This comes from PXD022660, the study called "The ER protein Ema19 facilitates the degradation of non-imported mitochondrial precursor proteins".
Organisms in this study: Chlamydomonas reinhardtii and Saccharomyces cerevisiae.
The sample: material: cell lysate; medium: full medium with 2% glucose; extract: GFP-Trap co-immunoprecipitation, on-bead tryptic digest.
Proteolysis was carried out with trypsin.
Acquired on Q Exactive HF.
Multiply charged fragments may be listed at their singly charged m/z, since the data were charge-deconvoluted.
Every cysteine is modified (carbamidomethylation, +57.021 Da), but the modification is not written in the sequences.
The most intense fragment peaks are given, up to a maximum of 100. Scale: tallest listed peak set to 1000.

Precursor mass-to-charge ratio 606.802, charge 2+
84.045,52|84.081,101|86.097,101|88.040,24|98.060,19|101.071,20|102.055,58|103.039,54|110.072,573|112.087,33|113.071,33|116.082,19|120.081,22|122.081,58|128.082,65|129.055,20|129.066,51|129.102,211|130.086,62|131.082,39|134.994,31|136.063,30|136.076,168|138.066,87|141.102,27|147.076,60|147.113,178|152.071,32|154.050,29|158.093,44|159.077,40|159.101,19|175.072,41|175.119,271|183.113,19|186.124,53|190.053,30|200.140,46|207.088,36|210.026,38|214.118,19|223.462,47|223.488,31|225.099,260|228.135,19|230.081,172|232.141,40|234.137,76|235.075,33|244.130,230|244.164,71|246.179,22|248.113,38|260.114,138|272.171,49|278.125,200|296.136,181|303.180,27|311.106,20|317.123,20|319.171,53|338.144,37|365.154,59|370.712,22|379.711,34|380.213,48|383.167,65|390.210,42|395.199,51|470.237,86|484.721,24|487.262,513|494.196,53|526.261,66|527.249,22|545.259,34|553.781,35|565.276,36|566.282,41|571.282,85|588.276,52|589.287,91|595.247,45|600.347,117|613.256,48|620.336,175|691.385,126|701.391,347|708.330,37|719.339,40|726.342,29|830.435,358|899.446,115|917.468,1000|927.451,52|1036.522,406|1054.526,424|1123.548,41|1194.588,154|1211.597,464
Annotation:
175.119 → y1
303.180 → y2
390.210 → y3
487.262 → y4
600.347 → y5
701.391 → y6
830.435 → y7
917.468 → y8
1054.526 → y9
571.282 → y10(2+)
159.077 → b2
296.136 → b3
383.167 → b4
613.256 → b6
726.342 → b7
158.093 → y1-17
470.237 → y4-17
1036.522 → y9-18
1123.548 → y10-18
278.125 → b3-18
365.154 → b4-18
494.196 → b5-18
595.247 → b6-18
708.330 → b7-18
131.082 → a2
207.088 → SH-18 internal
225.099 → SH internal
84.045 → imm. E-18
86.097 → imm. L/I
101.071 → imm. Q
102.055 → imm. E
110.072 → imm. H
112.087 → imm. R-17
Hits:
- ASHSETLPSQR (confidence 99%)
Modifications: none
Molecular formula: C49H81N17O19
Explained intensity: 56%
Bond coverage: 10 of 10
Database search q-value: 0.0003
Protein match: UBX domain-containing protein 2 (UBX2, Q04228)
Position in protein: 315-325
Neutral mass: 1211.589 Da
Order not fixed by the main ion series: none